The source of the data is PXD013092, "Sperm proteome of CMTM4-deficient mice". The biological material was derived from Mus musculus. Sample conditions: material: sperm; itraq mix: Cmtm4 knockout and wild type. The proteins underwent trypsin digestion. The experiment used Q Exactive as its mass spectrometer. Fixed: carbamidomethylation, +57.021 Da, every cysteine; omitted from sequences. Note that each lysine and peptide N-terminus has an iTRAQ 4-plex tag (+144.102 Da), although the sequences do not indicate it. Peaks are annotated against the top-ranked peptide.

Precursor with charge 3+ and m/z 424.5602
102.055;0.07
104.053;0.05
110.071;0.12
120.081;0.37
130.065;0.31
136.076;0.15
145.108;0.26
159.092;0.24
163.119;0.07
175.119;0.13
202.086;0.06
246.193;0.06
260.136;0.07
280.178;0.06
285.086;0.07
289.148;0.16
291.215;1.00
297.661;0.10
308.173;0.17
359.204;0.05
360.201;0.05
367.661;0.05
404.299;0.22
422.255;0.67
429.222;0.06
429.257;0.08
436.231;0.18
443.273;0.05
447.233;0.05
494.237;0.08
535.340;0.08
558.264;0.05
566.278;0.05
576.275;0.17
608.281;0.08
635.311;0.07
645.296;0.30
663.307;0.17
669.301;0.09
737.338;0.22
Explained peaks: 291.215 [y(1)+ +K], 422.255 [y(2)+ +M], 535.340 [y(3)+ +I], 308.173 [b(1)+ +Y], 436.231 [b(2)+ +Q], 737.338 [b(4)+ +WD], 280.178 [a(1)+], 104.053 [Imm-M], 136.076 [Imm-Y], 159.092 [Imm-W], 145.108 [cleaved tag]
Top candidate: YQWDIMK
How sure: 99%
Formula: C54[13C]6H90N12[15N]2O14S
Calculated mass: 1270.6624 Da
Mass error: -2.8 ppm
Explained intensity: 49%
Bond coverage: 5 of 6
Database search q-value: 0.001
Protein match: Leucine--tRNA ligase, cytoplasmic (Lars1, Q8BMJ2)
Precursor neutral mass: 1270.659 Da